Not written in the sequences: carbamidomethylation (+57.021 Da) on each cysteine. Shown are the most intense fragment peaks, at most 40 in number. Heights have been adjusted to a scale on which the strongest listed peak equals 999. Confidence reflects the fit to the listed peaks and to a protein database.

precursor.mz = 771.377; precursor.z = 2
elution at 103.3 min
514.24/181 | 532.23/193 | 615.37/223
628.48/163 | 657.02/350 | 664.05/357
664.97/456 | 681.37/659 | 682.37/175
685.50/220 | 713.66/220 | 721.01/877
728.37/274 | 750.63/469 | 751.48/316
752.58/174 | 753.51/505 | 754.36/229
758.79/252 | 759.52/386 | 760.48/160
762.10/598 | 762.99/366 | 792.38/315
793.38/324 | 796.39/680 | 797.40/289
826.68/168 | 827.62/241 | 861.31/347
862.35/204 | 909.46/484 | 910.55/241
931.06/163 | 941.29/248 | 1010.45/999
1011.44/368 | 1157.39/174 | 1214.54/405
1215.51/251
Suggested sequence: TPEGFTLDGSSFVGK
Est. probability: 0.99
Mods: none | Molecular formula: C69H104N16O24 | Calculated mass: 1540.7409 Da | Matched intensity: 54% | Backbone bonds with an ion: 6 of 14 | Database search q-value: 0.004 | Peptide ends: one end was not made by the enzyme | Residues whose order the peaks leave open: P2-E3, G4-F5, G9-K15
Peak identities:
- y7, 681.37
- y8, 796.39
- y9, 909.46
- y10, 1010.45
- y12, 1214.54
- y14^2, 721.01
- b5, 532.23
- b8, 861.31
- b5-H2O, 514.24
- b6-H2O, 615.37
- b7-H2O, 728.37
- p-H2O^2, 762.10
- y7 isotope, 682.37
- y8 isotope, 797.40
- b8 isotope, 862.35
- y9 isotope, 910.55
- y10 isotope, 1011.44
- y12 isotope, 1215.51

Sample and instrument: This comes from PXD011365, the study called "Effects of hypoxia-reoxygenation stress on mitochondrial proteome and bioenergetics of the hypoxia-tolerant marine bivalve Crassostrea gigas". Sampled organism(s): Magallana gigas. The sample: material: gill mitochondria; extract: phosphoprotein-enriched mitochondrial proteins. Digest: trypsin. The fragmentation method was CID. Expect fragment mass errors of up to 0.5 m/z.